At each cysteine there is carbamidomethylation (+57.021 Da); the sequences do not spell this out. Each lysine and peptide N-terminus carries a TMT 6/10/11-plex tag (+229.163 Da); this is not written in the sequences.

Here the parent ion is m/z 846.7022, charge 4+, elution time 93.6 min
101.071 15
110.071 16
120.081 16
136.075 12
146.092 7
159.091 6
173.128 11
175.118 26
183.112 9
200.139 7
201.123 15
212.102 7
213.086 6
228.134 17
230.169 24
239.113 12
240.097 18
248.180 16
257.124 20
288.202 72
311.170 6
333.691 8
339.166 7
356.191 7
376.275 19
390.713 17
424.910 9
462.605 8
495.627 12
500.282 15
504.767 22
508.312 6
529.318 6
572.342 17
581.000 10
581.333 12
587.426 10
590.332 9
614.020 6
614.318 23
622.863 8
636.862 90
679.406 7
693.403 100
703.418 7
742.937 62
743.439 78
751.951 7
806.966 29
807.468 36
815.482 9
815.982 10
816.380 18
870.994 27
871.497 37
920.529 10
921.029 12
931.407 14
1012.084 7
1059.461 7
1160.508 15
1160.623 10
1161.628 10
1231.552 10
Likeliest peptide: KPTETQELVQQVLSLATQDSDNPDLR (prob. 99%)
Modifications: only the fixed ones; Chemical formula: C139[13C]8H245N37[15N]2O51; Mass error: -5.6 ppm; Cleavages seen: 18 of 25; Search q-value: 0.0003; From protein: AP-1 complex subunit beta-1 (Ap1b1, O35643); Residues: 495-520; Order taken from the database: P2-T5, L13-L15, S20-D21, P23-D24
Matched peaks: y(1) (175.118), y(2) (288.202), y(4) (500.282), y(5) (614.318), y(7) (816.380), y(8) (931.407), y(9) (1059.461), y(10) (1160.508), y(11) (1231.552), b(1) (587.426), b(5)^2 (508.312), b(6)^2 (572.342), b(7)^2 (636.862), b(8)^2 (693.403), b(9)^2 (742.937), b(10)^2 (806.966), b(11)^2 (870.994), b(12)^2 (920.529), int(LS-28) (173.128), int(LS-18) (183.112), int(VQ-28) (200.139), int(LS) (201.123), int(NP) (212.102), int(PD) (213.086), int(VQ) (228.134), int(QQ) (257.124), int(VQQ) (356.191), Imm-Q (101.071), cleaved tag (230.169), b(9)^2+i (743.439), b(10)^2+i (807.468), b(11)^2+i (871.497), b(12)^2+i (921.029)

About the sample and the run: Taxonomy: Mus musculus. Sample conditions: material: CD4+ T cell blasts; extract: streptavidin affinity purification; mixed: p110δ-AviTag vs control pull-down, unstimulated vs TCR-stimulated. The proteins had been digested by trypsin. Data were collected with HCD fragmentation on Q Exactive Plus.